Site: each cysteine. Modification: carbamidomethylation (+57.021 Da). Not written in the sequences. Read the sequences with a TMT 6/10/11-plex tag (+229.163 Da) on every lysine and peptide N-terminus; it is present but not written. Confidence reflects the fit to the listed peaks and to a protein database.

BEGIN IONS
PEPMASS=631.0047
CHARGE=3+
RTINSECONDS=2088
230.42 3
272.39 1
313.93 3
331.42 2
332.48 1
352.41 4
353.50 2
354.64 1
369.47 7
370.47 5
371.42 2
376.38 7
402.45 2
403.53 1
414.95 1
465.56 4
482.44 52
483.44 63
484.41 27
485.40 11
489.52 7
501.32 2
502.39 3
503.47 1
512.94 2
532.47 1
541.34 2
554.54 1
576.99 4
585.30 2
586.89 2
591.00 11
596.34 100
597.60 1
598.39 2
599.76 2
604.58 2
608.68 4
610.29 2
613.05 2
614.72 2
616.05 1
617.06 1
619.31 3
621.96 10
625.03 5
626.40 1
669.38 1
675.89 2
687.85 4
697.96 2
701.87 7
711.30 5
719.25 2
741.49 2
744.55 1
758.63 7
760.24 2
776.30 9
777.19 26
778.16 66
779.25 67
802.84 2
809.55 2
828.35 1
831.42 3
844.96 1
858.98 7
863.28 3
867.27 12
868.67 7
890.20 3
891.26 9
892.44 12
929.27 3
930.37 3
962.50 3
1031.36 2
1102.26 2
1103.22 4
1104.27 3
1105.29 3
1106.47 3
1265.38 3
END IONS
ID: VCTESGVTSDHLK, good, 90%
Error: +0.0 ppm; Matched intensity: 4%; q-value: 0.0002; From protein: Myotubularin-related protein 5 (Sbf1, Q6ZPE2); Organism: Mus musculus; Stretches of unproven order: V1-V7, T8-S9, H11-L12
Interpreted peaks: y3(2+) at 313.93; y1 at 376.38; y6(2+) at 465.56; y4 at 741.49; b12(2+) at 758.63; b7 at 962.50

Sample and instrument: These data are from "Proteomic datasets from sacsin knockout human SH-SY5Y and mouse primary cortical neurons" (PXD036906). Origin (species): Mus musculus. Proteolysis was carried out with trypsin. MS2 fragmentation method: CID. Fragments were measured at unit resolution, so match them within 0.5 m/z.